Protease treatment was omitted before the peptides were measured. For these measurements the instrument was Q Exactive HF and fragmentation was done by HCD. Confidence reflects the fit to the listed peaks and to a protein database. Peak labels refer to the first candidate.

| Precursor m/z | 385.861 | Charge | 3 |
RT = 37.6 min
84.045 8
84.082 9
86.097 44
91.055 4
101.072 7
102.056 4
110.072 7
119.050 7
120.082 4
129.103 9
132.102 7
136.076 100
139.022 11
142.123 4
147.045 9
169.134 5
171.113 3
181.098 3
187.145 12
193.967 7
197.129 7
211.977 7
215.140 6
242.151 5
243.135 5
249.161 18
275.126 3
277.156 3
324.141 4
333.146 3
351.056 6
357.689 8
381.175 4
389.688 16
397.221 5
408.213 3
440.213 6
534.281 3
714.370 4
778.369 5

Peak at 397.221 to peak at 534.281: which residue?
Measured gap 137.060 versus residue mass 137.059: a match to histidine (H).

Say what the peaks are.
132.102 -> y1 +L | 397.221 -> y3 +HQ | 534.281 -> y4 +H | 778.369 -> y6 +PM[Oxidation] | 389.688 -> y6^2 | 440.213 -> y7^2 +T | 277.156 -> b2 +YL | 242.151 -> y2-H2O | 243.135 -> y2-NH3 | 714.370 -> y6-CH4SO | 357.689 -> y6-CH4SO^2 | 381.175 -> y6-NH3^2 | 408.213 -> y7-CH4SO^2 | 249.161 -> a2 | 187.145 -> int(LT-CO) | 197.129 -> int(LT-H2O) | 215.140 -> int(LT) | 275.126 -> int(HH) | 84.045 -> Q-NH3 immonium | 86.097 -> L/I immonium | 101.072 -> Q immonium | 110.072 -> H immonium | 136.076 -> Y immonium

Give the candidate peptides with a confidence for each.
YLTPM[Oxidation]HHQL
Posterior probability: 99%

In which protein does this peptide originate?
Homeobox protein OTX2 (OTX2, P32243), residues 204 to 212.

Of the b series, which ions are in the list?
b2.

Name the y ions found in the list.
y1, y3, y4, y6 and y7.